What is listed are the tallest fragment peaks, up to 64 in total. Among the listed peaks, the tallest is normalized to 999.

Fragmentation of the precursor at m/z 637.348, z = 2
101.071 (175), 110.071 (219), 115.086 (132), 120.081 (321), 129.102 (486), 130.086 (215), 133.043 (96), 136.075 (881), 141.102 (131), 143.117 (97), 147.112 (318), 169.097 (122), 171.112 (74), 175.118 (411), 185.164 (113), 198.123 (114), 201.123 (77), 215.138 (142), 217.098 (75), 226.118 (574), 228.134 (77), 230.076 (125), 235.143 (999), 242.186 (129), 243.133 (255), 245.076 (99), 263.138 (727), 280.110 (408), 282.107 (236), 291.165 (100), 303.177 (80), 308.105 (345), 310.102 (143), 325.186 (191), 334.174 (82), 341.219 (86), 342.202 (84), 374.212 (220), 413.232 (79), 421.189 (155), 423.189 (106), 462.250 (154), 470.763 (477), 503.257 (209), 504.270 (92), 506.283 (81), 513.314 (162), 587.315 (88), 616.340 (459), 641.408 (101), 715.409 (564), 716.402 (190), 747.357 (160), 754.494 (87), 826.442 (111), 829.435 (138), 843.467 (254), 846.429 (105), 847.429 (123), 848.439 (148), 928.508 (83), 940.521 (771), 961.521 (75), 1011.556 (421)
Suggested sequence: YVAPQVLEAQR
P(correct): 99%
Competing matches: -
Mods: none | Chemical formula: C57H92N16O17 | Theoretical neutral mass: 1272.6826 Da | Intensity explained: 63% | Taxon: Homo sapiens | Precursor neutral mass: 1272.681 Da | Order not shown by the fragments: Y1-V2
Fragment assignments: 101.071 -> imm Q; 136.075 -> imm Y; 141.102 -> AP-CO internal; 143.117 -> VA-CO internal; 169.097 -> AP internal; 171.112 -> VA internal; 175.118 -> y1+; 198.123 -> PQ-CO internal; 215.138 -> LE-CO internal; 226.118 -> PQ internal; 228.134 -> QV internal; 235.143 -> a2+; 243.133 -> LE internal; 263.138 -> b2+; 303.177 -> y2+; 325.186 -> PQV internal; 334.174 -> b3+; 341.219 -> QVL internal; 342.202 -> VLE internal; 374.212 -> y3+; 413.232 -> y7-H2O++; 462.250 -> y8-NH3++; 470.763 -> y8++; 503.257 -> y4+; 506.283 -> y9++; 616.340 -> y5+; 715.409 -> y6+; 826.442 -> y7-NH3+; 843.467 -> y7+; 940.521 -> y8+; 1011.556 -> y9+

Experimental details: Biological source: Homo sapiens. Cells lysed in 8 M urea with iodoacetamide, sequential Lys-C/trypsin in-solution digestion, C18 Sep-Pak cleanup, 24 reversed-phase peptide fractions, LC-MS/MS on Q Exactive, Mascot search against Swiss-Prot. Conditions of this sample: run type: fraction series; strain: MHCC97H; material: cells; health: hepatocellular carcinoma; method: Q Exactive, data-dependent LC-MS/MS. Fragmentation | HCD.